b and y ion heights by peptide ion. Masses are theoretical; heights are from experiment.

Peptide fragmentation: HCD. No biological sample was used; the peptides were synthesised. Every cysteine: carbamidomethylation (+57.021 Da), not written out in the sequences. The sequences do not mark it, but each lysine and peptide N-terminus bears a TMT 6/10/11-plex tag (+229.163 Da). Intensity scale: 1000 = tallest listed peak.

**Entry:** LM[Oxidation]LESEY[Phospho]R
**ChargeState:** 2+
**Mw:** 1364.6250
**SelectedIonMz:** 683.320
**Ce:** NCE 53
No.,Ion m/z,norm. int.,assignment
1,175.119,1000,y1
2,343.254,770,b1
3,418.149,850,y2
4,490.290,110,b2
5,547.191,100,y3
6,634.223,220,y4
7,763.266,30,y5
8,876.350,40,y6
END

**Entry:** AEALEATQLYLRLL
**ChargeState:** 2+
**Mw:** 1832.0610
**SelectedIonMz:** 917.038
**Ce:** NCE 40
No.,Ion m/z,norm. int.,assignment
1,245.186,91,y2
2,301.207,655,b1
3,401.287,200,y3
4,430.250,1000,b2
5,501.287,1000,b3
6,514.371,146,y4
7,614.371,727,b4
8,677.434,164,y5
9,743.414,1000,b5
10,790.519,127,y6
11,794.948,236,b12 2+
12,814.451,764,b6
13,851.490,18,b13 2+
14,915.498,418,b7
15,918.577,127,y7
16,1019.625,200,y8
17,1043.557,473,b8
18,1090.662,618,y9
19,1156.641,236,b9
20,1219.704,364,y10
21,1319.704,73,b10
22,1332.789,255,y11
23,1403.826,400,y12
24,1432.788,55,b11
25,1532.868,218,y13
END

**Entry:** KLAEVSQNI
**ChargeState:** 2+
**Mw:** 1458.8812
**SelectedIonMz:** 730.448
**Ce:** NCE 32
No.,Ion m/z,norm. int.,assignment
1,132.102,30,y1
2,246.145,230,y2
3,374.203,50,y3
4,450.800,550,b4 2+
5,461.235,40,y4
6,500.334,500,b5 2+
7,543.850,440,b6 2+
8,587.428,100,b1
9,607.879,800,b7 2+
10,664.901,1000,b8 2+
11,700.512,50,b2
12,771.549,60,b3
13,900.592,140,b4
14,999.660,120,b5
15,1086.692,90,b6
16,1214.751,60,b7
END

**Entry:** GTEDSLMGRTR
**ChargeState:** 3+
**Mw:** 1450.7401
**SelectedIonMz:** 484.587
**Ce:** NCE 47
No.,Ion m/z,norm. int.,assignment
1,175.119,1000,y1
2,216.638,20,y3 2+
3,276.167,120,y2
4,287.192,150,b1
5,310.668,70,y5 2+
6,367.211,40,y6 2+
7,388.239,260,b2
8,410.727,230,y7 2+
9,468.240,60,y8 2+
10,489.289,210,y4
11,517.282,330,b3
12,620.330,100,y5
13,632.309,930,b4
14,719.341,220,b5
END

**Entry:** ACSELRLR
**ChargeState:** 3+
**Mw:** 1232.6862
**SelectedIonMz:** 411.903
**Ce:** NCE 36
No.,Ion m/z,norm. int.,assignment
1,175.119,730,y1
2,222.656,30,y3 2+
3,279.198,1000,y4 2+
4,288.203,310,y2
5,301.207,300,b1
6,343.719,30,y5 2+
7,387.235,30,y6 2+
8,444.304,10,y3
9,461.238,340,b2
10,467.250,150,y7 2+
11,473.753,150,b6 2+
12,548.270,300,b3
13,557.388,40,y4
14,677.313,360,b4
15,686.431,20,y5
16,773.463,30,y6
17,790.397,60,b5
18,933.493,30,y7
END

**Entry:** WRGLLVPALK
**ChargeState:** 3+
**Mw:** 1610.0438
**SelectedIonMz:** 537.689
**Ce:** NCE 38
No.,Ion m/z,norm. int.,assignment
1,286.679,50,b2 2+
2,315.190,30,b3 2+
3,329.228,420,y4 2+
4,371.732,90,b4 2+
5,376.276,320,y1
6,378.763,20,y5 2+
7,428.274,490,b5 2+
8,477.808,520,b6 2+
9,489.360,440,y2
10,526.334,130,b7 2+
11,560.397,400,y3
12,561.853,160,b8 2+
13,572.351,20,b2
14,618.395,30,b9 2+
15,657.450,1000,y4
16,742.456,50,b4
17,756.518,50,y5
18,855.540,230,b5
19,954.609,180,b6
20,1122.698,20,b8
21,1235.783,10,b9
END

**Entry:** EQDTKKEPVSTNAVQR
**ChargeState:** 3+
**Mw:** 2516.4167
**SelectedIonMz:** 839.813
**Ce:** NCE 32
No.,Ion m/z,norm. int.,assignment
1,175.119,500,y1
2,602.298,750,b3
3,773.956,1000,b7 2+
4,958.570,1000,y13 2+
5,971.527,750,y9
6,1108.130,250,b14 2+
7,1172.160,500,b15 2+
END

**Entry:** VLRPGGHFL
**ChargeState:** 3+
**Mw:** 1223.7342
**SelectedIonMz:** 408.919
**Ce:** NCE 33
No.,Ion m/z,norm. int.,assignment
1,132.102,40,y1
2,279.170,90,y2
3,299.716,60,b3 2+
4,329.239,60,b1
5,376.753,10,b5 2+
6,405.263,280,b6 2+
7,442.323,30,b2
8,473.793,1000,b7 2+
9,547.327,50,b8 2+
10,627.325,20,y6
11,809.519,70,b6
12,946.578,10,b7
END

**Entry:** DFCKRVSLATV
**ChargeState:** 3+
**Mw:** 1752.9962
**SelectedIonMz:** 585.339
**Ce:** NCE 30
No.,Ion m/z,norm. int.,assignment
1,118.086,381,y1
2,219.134,952,y2
3,290.171,71,y3
4,345.197,905,b1
5,492.266,48,b2
6,505.281,191,b4 2+
7,551.861,95,y8 2+
8,583.331,95,b5 2+
9,631.876,95,y9 2+
10,632.865,48,b6 2+
11,676.381,71,b7 2+
12,705.410,1000,y10 2+
13,732.924,191,b8 2+
14,768.442,500,b9 2+
15,818.966,238,b10 2+
END

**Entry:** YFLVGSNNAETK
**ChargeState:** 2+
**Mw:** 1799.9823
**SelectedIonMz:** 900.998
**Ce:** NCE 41
No.,Ion m/z,norm. int.,assignment
1,376.276,310,y1
2,393.234,910,b1
3,477.323,330,y2
4,540.302,1000,b2
5,606.366,140,y3
6,653.386,630,b3
7,677.403,100,y4
8,752.454,190,b4
9,791.446,70,y5
10,809.476,90,b5
11,896.508,40,b6
12,905.489,40,y6
13,992.521,50,y7
14,1010.551,40,b7
15,1049.542,120,y8
16,1124.594,40,b8
17,1148.611,50,y9
18,1195.631,20,b9
19,1261.695,20,y10
20,1324.673,10,b10
21,1408.763,20,y11
END

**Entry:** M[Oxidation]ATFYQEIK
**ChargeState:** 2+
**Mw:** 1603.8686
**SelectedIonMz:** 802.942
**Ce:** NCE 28
No.,Ion m/z,norm. int.,assignment
1,376.276,1000,y1
2,377.206,430,b1
3,448.243,200,b2
4,489.360,570,y2
5,549.290,160,b3
6,618.402,230,y3
7,696.359,150,b4
8,746.461,210,y4
9,859.422,80,b5
10,909.524,170,y5
11,987.481,40,b6
12,1056.593,160,y6
13,1116.523,90,b7
14,1157.640,90,y7
15,1228.677,110,y8
16,1229.607,80,b8
END